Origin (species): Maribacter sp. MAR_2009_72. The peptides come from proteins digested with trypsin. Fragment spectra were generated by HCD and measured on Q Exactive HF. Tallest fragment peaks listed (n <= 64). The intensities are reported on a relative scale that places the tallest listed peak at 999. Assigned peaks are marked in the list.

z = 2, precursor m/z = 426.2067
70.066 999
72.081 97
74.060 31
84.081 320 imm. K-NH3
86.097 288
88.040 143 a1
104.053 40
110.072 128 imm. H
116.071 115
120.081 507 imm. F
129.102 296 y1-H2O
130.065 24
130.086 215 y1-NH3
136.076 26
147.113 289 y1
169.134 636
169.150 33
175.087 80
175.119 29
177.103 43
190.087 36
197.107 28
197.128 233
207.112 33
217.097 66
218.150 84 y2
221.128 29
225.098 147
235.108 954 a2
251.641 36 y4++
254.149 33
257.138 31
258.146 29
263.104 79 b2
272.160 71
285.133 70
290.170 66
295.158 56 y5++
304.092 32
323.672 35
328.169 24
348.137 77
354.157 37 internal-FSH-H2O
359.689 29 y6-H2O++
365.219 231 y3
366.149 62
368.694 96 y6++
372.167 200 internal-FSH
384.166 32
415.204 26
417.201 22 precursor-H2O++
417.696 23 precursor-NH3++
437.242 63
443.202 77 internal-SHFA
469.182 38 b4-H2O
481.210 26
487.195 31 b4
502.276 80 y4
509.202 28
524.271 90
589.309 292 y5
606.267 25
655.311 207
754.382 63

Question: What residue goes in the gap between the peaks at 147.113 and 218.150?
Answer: The two peaks differ by 71.037; this matches alanine (A), residue mass 71.037.

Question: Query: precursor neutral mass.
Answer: 850.399 Da, obtained as 2 × (m/z − 1.00728).

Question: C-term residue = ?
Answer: Lysine (K)

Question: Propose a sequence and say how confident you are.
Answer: DFSHFAK
Assignment confidence: 0.99
Other contenders: -

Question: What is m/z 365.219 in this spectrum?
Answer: Identity of m/z 365.219: y3 - the last 3 residues (FAK), charge 1+.

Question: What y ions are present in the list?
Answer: y1, y2, y3, y4, y5 and y6.

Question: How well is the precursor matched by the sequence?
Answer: Theoretical m/z = 426.2060, thus error = +1.8 ppm.